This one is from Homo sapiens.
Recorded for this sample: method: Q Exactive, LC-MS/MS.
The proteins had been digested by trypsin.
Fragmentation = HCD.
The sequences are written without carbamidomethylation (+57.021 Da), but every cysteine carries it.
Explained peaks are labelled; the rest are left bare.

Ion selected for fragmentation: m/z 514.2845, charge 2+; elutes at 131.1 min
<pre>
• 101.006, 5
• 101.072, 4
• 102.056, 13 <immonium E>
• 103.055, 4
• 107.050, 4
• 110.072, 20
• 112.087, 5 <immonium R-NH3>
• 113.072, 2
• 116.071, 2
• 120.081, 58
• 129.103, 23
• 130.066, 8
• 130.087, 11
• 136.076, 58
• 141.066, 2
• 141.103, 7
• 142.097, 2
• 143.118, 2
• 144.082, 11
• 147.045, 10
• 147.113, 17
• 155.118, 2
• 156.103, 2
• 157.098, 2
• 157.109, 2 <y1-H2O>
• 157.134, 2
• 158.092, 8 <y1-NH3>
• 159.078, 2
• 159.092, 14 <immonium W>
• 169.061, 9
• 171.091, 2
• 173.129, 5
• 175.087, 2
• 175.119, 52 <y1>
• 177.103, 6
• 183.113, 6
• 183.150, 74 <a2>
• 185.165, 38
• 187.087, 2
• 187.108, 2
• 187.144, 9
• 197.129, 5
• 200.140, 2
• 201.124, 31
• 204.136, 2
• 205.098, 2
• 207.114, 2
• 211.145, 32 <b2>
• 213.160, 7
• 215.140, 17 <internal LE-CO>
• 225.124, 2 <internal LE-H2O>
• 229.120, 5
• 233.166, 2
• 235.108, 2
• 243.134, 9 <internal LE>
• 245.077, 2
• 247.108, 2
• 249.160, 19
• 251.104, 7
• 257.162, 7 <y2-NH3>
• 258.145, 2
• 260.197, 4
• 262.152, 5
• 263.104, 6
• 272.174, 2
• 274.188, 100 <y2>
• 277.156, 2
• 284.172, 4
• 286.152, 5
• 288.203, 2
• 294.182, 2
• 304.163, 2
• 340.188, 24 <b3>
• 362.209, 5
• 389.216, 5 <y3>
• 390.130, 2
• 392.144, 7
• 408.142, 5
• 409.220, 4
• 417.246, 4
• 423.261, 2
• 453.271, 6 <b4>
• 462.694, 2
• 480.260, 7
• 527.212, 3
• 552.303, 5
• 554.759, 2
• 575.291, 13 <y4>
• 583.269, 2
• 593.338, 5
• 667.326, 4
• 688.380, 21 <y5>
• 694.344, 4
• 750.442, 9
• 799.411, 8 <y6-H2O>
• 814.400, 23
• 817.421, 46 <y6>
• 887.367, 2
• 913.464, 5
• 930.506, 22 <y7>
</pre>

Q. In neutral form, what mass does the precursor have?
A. With 1.00728 as the proton mass, (m/z − 1.00728) × 2 = 1026.554 Da.

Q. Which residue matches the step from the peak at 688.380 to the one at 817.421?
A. The difference is 129.041, which corresponds to glutamate (E), residue mass 129.043.

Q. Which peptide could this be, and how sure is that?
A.
  PLELWDVR [0.99]

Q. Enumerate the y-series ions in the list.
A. y1, y2, y3, y4, y5, y6 and y7.

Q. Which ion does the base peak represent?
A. m/z 274.188 is assigned as y2, that is, the last 2 residues (VR), charge 1+.

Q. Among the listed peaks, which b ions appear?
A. b2, b3 and b4.